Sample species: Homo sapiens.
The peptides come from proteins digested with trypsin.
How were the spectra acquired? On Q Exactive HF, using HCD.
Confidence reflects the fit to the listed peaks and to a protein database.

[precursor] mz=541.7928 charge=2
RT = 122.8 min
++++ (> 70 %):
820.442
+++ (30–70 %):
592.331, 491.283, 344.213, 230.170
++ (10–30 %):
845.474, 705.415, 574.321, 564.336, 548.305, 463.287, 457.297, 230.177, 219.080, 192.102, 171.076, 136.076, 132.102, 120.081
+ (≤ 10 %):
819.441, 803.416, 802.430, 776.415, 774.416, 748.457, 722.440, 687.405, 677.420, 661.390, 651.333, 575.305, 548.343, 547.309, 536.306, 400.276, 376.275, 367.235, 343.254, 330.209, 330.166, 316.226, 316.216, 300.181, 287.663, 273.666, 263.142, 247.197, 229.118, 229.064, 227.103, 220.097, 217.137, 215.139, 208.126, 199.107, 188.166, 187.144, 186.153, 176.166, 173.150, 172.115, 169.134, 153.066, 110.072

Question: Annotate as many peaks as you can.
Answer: 132.102 y1, 263.142 y2, 344.213 b1, 491.283 b2, 592.331 b3, 705.415 b4, 820.442 b5, 574.321 b3-H2O, 575.305 b3-NH3, 687.405 b4-H2O, 802.430 b5-H2O, 803.416 b5-NH3, 316.216 a1, 463.287 a2, 564.336 a3, 677.420 a4, 187.144 internal TL-CO, 215.139 internal TL, 229.118 internal LD, 330.166 internal TLD, 120.081 F immonium, 230.170 intact tag

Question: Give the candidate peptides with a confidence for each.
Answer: {"[+229.1629]-NFTLDMI": "confident, 99%"}

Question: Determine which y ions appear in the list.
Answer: y1 and y2.

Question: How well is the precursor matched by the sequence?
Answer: The expected m/z is 541.7913, making the error +2.7 ppm.

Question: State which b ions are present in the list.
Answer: b1, b2, b3, b4 and b5.